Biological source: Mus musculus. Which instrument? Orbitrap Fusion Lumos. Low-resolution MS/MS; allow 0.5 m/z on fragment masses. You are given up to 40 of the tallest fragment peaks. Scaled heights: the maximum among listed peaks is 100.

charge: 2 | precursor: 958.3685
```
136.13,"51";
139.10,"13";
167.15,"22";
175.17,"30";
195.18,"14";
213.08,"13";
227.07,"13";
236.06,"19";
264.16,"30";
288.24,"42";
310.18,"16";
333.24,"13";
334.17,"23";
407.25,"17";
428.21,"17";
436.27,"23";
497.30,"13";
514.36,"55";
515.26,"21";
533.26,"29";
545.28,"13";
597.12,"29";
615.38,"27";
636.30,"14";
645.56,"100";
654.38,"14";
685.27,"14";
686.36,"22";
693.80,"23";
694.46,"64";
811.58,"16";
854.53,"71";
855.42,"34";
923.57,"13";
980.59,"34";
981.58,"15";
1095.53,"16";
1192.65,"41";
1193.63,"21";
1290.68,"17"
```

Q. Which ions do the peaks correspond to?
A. 175.17 (y1 +R), 288.24 (y2 +I), 514.36 (y4 +PE), 615.38 (y5 +T), 686.36 (y6 +A), 854.53 (y8 +PA), 1290.68 (y12), 694.46 (y13^2+ +P), 497.30 (y4-17), 923.57 (y9-98), 980.59 (y10-98), 1095.53 (y11-98), 1192.65 (y12-98), 645.56 (y13-98^2+), 167.15 (b2-98), 334.17 (b3-98), 597.12 (y12-98^2+ or y11^2+), 515.26 (y4 isotope), 855.42 (y8 isotope), 981.58 (y10-98 isotope)

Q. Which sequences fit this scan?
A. S(+79.97)PS(+79.97)PPPDGS(+79.97)PAATPEIR
Estimated confidence: 99%
Other contenders: none found